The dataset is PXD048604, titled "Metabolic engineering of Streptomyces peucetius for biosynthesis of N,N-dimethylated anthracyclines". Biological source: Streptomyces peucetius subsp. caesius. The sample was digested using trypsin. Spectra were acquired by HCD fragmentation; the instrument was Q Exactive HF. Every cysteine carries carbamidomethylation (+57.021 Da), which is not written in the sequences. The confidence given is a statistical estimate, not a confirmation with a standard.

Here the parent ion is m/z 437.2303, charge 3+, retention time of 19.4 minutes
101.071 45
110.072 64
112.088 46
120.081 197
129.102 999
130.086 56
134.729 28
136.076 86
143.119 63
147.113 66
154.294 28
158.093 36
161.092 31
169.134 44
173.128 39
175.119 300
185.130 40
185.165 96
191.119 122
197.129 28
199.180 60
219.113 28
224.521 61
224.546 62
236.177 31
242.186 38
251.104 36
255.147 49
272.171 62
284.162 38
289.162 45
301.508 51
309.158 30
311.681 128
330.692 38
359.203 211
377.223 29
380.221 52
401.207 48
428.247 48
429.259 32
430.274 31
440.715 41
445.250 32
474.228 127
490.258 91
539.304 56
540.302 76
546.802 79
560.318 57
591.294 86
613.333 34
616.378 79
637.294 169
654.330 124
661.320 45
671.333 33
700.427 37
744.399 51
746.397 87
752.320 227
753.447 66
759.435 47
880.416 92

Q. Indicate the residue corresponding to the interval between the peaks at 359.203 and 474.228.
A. A residue mass of 115.027, that of aspartate (D), matches the observed gap of 115.025.

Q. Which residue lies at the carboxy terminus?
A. The residue is arginine (R).

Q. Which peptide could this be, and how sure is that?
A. KTSLKDYDSPR
Reliability: very strong

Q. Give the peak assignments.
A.
m/z 112.09: immonium R-NH3
m/z 136.08: immonium Y
m/z 158.09: y1-NH3
m/z 175.12: y1
m/z 255.15: y2-NH3
m/z 272.17: y2
m/z 359.20: y3
m/z 440.72: y7²⁺
m/z 474.23: y4
m/z 591.29: y10²⁺
m/z 637.29: y5
m/z 752.32: y6
m/z 880.42: y7

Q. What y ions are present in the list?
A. y1, y2, y3, y4, y5, y6, y7 and y10.

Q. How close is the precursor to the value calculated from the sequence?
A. By calculation the m/z is 437.2297, which means an error of +1.3 ppm.